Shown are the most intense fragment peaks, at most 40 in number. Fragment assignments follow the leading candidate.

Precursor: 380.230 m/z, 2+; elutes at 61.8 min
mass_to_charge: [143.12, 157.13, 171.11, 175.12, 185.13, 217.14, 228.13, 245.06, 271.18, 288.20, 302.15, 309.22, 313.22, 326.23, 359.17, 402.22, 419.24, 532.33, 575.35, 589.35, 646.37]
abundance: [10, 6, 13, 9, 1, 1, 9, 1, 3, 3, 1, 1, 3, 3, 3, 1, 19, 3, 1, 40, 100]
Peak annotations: a2 (143.12) | b2 (171.11) | y1 (175.12) | b3 (228.13) | y2-NH3 (271.18) | y2 (288.20) | int(GIM) (302.15) | int(GGIM) (359.17) | y3-NH3 (402.22) | y3 (419.24) | y4 (532.33) | y5 (589.35) | y6 (646.37)
Assignment: LGGIMLR
Certainty: 99%
Elemental formula: C33H62N10O8S
Monoisotopic mass: 758.4473 Da
Source protein: Glucocorticoid modulatory element-binding protein 1 (GMEB1, Q9Y692)
Residues: 151-157
Organism: Homo sapiens

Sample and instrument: The sample originates from Homo sapiens. The sample was digested using trypsin. Spectra were acquired by HCD fragmentation.